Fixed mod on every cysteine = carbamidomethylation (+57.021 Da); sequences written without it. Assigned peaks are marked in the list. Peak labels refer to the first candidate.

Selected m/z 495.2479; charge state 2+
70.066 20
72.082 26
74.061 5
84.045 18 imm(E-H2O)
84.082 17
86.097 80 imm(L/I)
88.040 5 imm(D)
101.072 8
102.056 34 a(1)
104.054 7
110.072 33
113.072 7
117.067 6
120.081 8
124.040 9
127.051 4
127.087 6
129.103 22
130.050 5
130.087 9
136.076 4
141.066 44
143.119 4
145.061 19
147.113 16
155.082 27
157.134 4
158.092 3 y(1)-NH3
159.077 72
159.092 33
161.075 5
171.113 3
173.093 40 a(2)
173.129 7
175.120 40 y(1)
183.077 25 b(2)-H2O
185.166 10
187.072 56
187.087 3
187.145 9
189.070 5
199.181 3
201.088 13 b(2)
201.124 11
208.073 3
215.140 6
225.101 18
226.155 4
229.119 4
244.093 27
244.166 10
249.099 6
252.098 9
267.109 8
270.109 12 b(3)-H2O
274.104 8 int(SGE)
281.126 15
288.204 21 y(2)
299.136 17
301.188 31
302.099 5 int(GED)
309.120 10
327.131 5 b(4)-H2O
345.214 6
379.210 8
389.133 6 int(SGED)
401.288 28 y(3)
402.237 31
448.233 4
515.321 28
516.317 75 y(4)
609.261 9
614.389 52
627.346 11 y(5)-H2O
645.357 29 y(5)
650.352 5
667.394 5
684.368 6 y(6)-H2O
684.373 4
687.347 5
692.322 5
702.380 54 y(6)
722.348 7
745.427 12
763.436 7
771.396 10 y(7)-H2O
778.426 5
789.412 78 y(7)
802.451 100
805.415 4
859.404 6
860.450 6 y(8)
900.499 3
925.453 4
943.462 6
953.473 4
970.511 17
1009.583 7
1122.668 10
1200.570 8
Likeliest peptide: EASGEDLLR, probability 0.99
Chemical formula: C40H68N12O17
Monoisotopic mass: 988.4825 Da
Explained intensity: 37%
Observed mass: 988.481 Da
Order not fixed by the main ion series: none

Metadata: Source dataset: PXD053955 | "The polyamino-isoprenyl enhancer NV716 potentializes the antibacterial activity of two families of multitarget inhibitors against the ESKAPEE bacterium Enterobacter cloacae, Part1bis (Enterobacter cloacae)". Species sampled: Enterobacter cloacae. Conditions of this sample: strain: ATCC 23355; material: cell lysate; extract: streptavidin enrichment of click-labelled proteins. Peptides were generated by digestion with trypsin. Instrument: Q Exactive Plus. The peak lists were processed by MaxQuant, which moves fragments of known charge to their 1+ m/z.